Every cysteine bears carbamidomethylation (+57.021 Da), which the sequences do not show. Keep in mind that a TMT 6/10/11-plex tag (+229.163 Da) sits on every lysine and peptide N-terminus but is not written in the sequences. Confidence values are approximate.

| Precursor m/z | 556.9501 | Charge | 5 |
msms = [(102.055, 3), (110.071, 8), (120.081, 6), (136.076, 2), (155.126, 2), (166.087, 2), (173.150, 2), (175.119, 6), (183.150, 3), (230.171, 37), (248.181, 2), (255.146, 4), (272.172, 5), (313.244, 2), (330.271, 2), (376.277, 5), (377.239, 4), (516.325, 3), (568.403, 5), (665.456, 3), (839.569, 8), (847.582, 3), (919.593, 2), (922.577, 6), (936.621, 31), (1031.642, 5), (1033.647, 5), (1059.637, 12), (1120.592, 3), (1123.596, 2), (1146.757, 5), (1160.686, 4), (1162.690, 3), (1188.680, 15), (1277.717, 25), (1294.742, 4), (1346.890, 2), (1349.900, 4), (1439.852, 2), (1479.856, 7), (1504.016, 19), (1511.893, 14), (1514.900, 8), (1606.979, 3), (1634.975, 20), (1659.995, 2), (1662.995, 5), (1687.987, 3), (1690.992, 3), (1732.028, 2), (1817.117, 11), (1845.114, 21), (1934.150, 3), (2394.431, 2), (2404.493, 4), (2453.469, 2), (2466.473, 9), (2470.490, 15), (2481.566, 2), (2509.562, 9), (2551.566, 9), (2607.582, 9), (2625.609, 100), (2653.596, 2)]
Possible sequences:
- FIKGEEDKPLPPIKPR | 99%
Modified residues: only the fixed ones
Monoisotopic mass: 2779.7135 Da
Error: +0.2 ppm
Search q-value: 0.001
From protein: AT-rich interactive domain-containing protein 5B (ARID5B, Q14865)
Residues: 408-423
Taxon: Homo sapiens
Neutral mass: 2779.714 Da
Ion assignments: y1 = 175.119; y2 = 272.172; y5 = 839.569; y6 = 936.621; y8 = 1146.757; y9 = 1504.016; y13 = 1934.150; y15 = 2404.493; b1 = 377.239; b3 = 847.582; b5 = 1033.647; b6 = 1162.690; b7 = 1277.717; b8 = 1634.975; b9 = 1732.028; b10 = 1845.114; b14 = 2509.562; y2-NH3 = 255.146; y6-NH3 = 919.593; a8 = 1606.979; a10 = 1817.117; a14 = 2481.566; internal-KPL = 568.403; internal-KPLP = 665.456; imm E = 102.055; imm F = 120.081; whole tag = 230.171

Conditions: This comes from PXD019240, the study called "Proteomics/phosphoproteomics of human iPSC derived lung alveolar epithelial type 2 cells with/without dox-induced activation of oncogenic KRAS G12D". The sample material stems from Homo sapiens. The sample: strain: iPSC line with NKX2-1 GFP and SFTPC tdTomato reporters; material: iPSC-derived alveolar epithelial type 2 cells; genotype: doxycycline-inducible KRAS G12D in AAVS1; extract: whole proteome; tmt mix: doxycycline vs vehicle. Digest: trypsin. The instrument was Q Exactive HF-X. Note that fragments of known charge are reported as if singly charged.